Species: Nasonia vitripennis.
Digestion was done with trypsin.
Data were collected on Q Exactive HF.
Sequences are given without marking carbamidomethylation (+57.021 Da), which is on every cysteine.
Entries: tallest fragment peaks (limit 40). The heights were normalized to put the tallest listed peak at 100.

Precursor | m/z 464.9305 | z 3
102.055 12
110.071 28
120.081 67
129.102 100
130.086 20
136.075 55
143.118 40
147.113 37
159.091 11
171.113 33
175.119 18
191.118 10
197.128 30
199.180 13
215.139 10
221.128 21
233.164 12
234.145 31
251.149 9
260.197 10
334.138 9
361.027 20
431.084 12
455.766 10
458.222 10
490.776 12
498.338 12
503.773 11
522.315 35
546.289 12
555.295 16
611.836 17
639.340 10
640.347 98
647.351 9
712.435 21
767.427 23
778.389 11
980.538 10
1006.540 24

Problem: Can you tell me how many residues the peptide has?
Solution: 12 residues.

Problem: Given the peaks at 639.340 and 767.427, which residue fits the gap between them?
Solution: It works out to 128.087, which fits lysine (K) (residue mass 128.095).

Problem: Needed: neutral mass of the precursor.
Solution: 1391.770 Da, from (m/z − 1.00728) × 3.

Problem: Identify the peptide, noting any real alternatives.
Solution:
* LGLENVKEYISK [secure, 99%]

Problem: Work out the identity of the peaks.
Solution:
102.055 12 imm. E
110.071 28 n/a
120.081 67 n/a
129.102 100 y1-18
130.086 20 y1-17
136.075 55 imm. Y
143.118 40 a2
147.113 37 y1
159.091 11 n/a
171.113 33 b2
175.119 18 n/a
191.118 10 n/a
197.128 30 n/a
199.180 13 n/a
215.139 10 n/a
221.128 21 n/a
233.164 12 n/a
234.145 31 y2
251.149 9 n/a
260.197 10 n/a
334.138 9 n/a
361.027 20 n/a
431.084 12 n/a
455.766 10 n/a
458.222 10 n/a
490.776 12 y8(2+)
498.338 12 n/a
503.773 11 n/a
522.315 35 n/a
546.289 12 y9-18(2+)
555.295 16 y9(2+)
611.836 17 y10(2+)
639.340 10 y5
640.347 98 y11(2+)
647.351 9 n/a
712.435 21 n/a
767.427 23 y6
778.389 11 n/a
980.538 10 y8
1006.540 24 n/a

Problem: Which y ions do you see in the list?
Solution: y1, y2, y5, y6, y8, y9, y10 and y11.

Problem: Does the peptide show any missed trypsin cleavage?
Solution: The count is 1, after K7.

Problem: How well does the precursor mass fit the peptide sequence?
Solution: The calculated value is m/z 464.9293, and the resulting error is +2.6 ppm.

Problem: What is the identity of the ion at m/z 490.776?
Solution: Identity of m/z 490.776: y8(2+) - the last 8 residues (NVKEYISK), charge 2+.